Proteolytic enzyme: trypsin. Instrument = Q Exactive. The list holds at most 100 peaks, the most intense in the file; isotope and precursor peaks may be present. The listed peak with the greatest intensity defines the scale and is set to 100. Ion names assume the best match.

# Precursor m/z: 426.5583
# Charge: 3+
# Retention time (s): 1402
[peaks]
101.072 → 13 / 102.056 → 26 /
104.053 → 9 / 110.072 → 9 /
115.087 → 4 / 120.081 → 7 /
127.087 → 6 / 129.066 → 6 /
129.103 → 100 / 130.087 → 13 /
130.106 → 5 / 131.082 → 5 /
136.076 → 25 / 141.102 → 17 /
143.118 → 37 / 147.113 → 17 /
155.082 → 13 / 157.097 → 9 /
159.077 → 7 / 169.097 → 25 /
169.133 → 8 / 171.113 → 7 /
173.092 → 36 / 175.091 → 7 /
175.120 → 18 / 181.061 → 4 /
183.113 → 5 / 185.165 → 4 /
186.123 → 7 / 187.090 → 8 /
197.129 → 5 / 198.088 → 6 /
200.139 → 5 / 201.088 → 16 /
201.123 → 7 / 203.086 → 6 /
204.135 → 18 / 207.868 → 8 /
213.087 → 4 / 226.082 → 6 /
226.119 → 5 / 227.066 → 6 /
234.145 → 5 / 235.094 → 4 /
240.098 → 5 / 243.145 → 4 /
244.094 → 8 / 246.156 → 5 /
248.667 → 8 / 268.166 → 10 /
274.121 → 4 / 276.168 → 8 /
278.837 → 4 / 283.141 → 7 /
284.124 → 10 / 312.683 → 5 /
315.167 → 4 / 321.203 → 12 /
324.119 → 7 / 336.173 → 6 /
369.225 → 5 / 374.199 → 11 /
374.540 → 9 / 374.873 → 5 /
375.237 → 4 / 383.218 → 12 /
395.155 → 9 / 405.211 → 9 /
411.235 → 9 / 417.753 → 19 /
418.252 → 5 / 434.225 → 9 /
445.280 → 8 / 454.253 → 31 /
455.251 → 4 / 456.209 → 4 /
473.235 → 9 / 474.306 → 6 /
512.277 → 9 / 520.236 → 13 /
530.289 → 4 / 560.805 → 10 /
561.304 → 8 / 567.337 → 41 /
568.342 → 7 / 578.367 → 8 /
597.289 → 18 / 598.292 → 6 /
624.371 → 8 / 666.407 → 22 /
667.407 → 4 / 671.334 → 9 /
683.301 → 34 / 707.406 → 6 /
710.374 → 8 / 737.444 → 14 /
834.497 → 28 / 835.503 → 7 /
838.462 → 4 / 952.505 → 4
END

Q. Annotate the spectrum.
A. 175.120 is y(1) +R | 246.156 is y(2) +A | 383.218 is y(3) +H | 454.253 is y(4) +A | 567.337 is y(5) +L | 666.407 is y(6) +V | 737.444 is y(7) +A | 369.225 is y(7)(2+) | 834.497 is y(8) +P | 417.753 is y(8)(2+) | 201.088 is b(2) +AE | 530.289 is y(10)-18(2+) | 173.092 is a(2) | 268.166 is PAV internal | 284.124 is DPA internal | 101.072 is imm. Q | 102.056 is imm. E | 110.072 is imm. H | 418.252 is y(8)(2+) M+1 | 568.342 is y(5) M+1 | 667.407 is y(6) M+1 | 835.503 is y(8) M+1

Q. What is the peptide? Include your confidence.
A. AEQDPAVLAHAR
How sure: 99%
Next best: -

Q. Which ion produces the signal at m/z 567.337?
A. That peak, m/z 567.337, is y(5): the last 5 residues (LAHAR), charge 1+.

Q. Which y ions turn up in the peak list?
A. y1, y2, y3, y4, y5, y6, y7 and y8.

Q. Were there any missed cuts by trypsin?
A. Count: 0.